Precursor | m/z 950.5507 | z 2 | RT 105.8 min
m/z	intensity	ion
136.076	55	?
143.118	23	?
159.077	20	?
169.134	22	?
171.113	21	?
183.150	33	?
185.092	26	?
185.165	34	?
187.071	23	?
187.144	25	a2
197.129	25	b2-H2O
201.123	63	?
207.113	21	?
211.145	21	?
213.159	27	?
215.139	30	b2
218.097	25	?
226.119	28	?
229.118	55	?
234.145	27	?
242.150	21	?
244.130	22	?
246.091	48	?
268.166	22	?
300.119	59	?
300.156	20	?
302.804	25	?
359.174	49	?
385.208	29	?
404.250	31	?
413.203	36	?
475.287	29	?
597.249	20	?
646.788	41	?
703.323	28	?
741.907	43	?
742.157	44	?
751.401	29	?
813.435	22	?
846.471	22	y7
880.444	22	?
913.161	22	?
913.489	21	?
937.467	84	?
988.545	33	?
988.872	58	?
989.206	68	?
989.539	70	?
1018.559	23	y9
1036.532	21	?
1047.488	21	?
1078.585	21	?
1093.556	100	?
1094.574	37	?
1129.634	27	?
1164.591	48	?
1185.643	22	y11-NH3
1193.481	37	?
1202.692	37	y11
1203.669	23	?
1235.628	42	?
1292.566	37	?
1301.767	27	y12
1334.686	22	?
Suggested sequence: TLGVDLVALATRIIMGEK
Confidence: 0.90
PTMs: none
Molecular formula: C84H150N22O25S
Error: +0.3 ppm
Cleavages seen: 5 of 17
Protein's organism: Mus musculus

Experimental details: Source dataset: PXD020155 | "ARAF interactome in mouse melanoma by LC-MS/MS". The origin of the sample is Mus musculus. Proteins were cut into peptides with trypsin. Which instrument and fragmentation? Q Exactive HF-X and HCD.